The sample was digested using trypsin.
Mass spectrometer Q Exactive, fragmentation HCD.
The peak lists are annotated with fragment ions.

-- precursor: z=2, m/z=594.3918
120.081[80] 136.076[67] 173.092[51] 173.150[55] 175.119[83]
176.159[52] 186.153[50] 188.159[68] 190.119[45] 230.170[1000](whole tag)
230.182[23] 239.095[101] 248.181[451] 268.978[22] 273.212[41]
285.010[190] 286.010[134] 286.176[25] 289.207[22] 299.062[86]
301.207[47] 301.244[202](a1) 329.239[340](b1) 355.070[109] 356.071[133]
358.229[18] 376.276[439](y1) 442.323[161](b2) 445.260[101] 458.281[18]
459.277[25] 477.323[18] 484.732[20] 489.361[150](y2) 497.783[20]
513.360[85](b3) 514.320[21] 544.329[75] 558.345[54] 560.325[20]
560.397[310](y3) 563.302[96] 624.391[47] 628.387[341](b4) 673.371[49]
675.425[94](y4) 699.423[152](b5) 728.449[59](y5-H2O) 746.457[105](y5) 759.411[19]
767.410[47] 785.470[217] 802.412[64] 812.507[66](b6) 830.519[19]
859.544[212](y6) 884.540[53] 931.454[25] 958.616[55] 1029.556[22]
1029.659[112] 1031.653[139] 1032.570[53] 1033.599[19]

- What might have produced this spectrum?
  [TMT6plex]-VLADALK[TMT6plex], near certain

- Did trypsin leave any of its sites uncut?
  Count: 0.

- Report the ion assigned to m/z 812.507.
  m/z 812.507 = b6; the first 6 residues (VLADAL), charge 1+.

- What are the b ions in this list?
  b1, b2, b3, b4, b5 and b6.

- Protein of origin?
  Small ribosomal subunit protein uS8 (RPS15A, P62244), residues 6 to 12 (shared; other genes: 1).